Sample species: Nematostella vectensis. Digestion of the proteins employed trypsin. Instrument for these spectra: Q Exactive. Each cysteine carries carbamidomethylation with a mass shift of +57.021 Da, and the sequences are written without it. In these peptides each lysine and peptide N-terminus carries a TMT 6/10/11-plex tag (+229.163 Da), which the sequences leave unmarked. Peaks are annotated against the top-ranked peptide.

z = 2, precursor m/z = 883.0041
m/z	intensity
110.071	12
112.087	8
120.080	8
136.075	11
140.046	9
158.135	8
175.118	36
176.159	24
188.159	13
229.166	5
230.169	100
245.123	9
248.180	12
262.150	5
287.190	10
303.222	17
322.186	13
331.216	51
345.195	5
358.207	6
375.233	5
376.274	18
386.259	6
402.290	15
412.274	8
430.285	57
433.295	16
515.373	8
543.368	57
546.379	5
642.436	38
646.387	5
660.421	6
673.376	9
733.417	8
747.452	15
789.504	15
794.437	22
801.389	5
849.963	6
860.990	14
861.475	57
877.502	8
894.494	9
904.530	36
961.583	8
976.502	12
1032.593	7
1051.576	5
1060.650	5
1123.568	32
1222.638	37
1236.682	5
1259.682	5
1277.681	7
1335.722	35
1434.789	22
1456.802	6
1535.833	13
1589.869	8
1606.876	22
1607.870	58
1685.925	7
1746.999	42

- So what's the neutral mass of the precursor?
  The m/z less the proton mass (1.00728), all multiplied by 2, is 1763.994 Da.

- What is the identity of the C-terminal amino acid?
  Residue: arginine (R).

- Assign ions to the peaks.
  112.087  immonium R-NH3
120.080  immonium F
175.118  y1
230.169  intact tag
245.123  y2-NH3
262.150  y2
303.222  a1
331.216  b1
358.207  y3-NH3
375.233  y3
402.290  a2
412.274  b2-H2O
430.285  b2
515.373  a3
543.368  b3
642.436  b4
646.387  y6
733.417  y7
789.504  b5
861.475  y8
904.530  b6
976.502  y9
1032.593  b7
1123.568  y10
1222.638  y11
1259.682  b10-H2O
1277.681  b10
1335.722  y12
1434.789  y13

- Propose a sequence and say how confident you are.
  TVIVFDQSGTILSR (99%)